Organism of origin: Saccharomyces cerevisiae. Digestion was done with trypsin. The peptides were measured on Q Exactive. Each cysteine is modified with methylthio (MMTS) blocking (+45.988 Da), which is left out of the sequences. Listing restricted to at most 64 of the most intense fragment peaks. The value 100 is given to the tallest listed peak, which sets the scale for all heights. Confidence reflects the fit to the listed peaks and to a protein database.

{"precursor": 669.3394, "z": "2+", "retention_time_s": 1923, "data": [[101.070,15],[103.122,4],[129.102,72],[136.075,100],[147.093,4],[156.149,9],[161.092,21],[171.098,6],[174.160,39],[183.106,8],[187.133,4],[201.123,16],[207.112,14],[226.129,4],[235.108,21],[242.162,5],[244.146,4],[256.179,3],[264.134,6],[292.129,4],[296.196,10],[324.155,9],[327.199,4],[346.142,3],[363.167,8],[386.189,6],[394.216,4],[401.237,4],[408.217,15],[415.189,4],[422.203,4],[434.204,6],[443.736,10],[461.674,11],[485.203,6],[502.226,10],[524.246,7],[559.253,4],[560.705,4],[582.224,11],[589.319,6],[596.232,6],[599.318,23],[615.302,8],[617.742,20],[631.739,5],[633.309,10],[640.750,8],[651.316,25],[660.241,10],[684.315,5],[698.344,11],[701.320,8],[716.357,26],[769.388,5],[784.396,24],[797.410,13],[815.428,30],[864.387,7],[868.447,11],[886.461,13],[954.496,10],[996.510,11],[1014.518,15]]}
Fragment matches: 161.092 is y2 | 324.155 is y3 | 201.123 is b2 | 401.237 is b4 | 716.357 is b8 | 815.428 is b9 | 886.461 is b10 | 1014.518 is b11 | 434.204 is y4-18 | 296.196 is b3-18 | 698.344 is b8-18 | 797.410 is b9-18 | 868.447 is b10-18 | 996.510 is b11-18 | 363.167 is int AQY | 101.070 is imm. Q | 136.075 is imm. Y
Suggested sequence: VTISGSGNVAQYAA
P(correct): 99%
Mods: none | Molecular formula: C57H92N16O21 | Matched intensity: 40% | Cleavages seen: 7 of 13 | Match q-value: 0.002 | Precursor neutral mass: 1336.664 Da | Termini: one end was not made by the enzyme | Order not fixed by the main ion series: V1-T2, I3-S4, G5-N8